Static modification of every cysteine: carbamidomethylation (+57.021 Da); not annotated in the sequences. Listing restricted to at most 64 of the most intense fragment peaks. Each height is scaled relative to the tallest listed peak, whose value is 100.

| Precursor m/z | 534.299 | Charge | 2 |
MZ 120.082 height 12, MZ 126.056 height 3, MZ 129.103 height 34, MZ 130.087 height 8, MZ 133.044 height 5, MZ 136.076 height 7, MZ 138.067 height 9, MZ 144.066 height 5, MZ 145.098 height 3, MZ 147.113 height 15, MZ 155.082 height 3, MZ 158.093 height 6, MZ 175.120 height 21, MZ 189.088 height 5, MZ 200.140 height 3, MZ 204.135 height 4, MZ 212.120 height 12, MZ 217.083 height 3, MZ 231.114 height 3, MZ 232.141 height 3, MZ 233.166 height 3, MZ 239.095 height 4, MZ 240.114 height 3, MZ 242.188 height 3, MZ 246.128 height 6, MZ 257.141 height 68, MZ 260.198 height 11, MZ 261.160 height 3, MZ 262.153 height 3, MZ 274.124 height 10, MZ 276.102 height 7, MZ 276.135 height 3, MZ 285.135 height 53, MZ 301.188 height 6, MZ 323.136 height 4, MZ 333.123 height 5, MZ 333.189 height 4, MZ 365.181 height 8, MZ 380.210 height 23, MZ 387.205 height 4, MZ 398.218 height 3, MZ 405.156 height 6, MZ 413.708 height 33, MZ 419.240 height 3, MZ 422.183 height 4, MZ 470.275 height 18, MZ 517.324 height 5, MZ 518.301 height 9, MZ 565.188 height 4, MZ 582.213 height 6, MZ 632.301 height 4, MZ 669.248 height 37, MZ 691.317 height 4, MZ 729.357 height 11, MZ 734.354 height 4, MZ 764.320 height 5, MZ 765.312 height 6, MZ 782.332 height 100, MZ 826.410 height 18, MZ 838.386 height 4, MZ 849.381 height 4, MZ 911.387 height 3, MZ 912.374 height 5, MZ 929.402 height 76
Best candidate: IKPPSSPEGR
ID confidence: fairly high
Formula: C46H78N14O15
Monoisotopic mass: 1066.5771 Da
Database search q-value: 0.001
Order not shown by the fragments: I1-K2, S5-E8
Identified fragments: {"158.093": "y1-NH3+", "175.120": "y1+", "232.141": "y2+", "242.188": "b2+", "365.181": "y7++", "413.708": "y8++", "632.301": "y6+", "729.357": "y7+", "826.410": "y8+"}

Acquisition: The sample was prepared from Arabidopsis thaliana. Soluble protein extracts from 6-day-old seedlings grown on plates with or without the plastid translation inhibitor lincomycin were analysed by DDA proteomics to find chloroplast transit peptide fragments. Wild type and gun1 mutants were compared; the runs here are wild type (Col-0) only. Experimental condition: strain: Col-0; genotype: wild type; material: seedlings (cotyledons); treatment: lincomycin; time: 6 days after sowing; extract: soluble protein fraction. Proteolysis was carried out with trypsin. Source instrument: Q Exactive.